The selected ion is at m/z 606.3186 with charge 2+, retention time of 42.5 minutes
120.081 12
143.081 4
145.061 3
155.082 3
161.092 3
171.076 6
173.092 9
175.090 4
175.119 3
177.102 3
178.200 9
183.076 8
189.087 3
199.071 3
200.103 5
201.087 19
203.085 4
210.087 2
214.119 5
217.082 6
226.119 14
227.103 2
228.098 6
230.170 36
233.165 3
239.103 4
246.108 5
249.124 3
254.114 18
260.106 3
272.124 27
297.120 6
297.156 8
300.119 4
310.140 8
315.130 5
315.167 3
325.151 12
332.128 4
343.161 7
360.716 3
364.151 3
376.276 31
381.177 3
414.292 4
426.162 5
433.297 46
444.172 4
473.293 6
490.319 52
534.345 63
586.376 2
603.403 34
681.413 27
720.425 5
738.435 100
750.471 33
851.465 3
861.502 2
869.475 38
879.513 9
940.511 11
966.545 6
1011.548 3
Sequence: EAAAMGFTGK(+229.16) (prob. 0.99)
Modifications: a TMT 6/10/11-plex tag on K10; Chemical formula: C50[13C]4H87N12[15N]O16S; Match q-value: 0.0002; Order not shown by the fragments: E1-A2
Assignments:
- immonium F, 120.08
- int. AA, 143.08
- a2, 173.09
- int. AM-CO, 175.09
- b2-H2O, 183.08
- b2, 201.09
- int. AM, 203.09
- int. AAA, 214.12
- whole tag, 230.17
- int. FT, 249.12
- b3-H2O, 254.11
- int. AMG, 260.11
- b3, 272.12
- a4, 315.17
- b4-H2O, 325.15
- b4, 343.16
- y5-H2O(2+), 360.72
- y1, 376.28
- y2, 433.30
- y3, 534.35
- y4, 681.41
- y5-H2O, 720.43
- y5, 738.44
- y6-H2O, 851.47
- y6, 869.48
- y7, 940.51
- y8, 1011.55

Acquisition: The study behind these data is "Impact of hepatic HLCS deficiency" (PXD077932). Taxon: Mus musculus. The sample: run type: fraction series; material: liver; genotype: Hlcs floxed; time: 24 h fasted; tmt mix: eGFP-injected control and iCre-injected Hlcs liver knockout; fraction: 18. Enzyme used for proteolysis: trypsin. Run on Orbitrap Fusion Lumos, fragmented with HCD.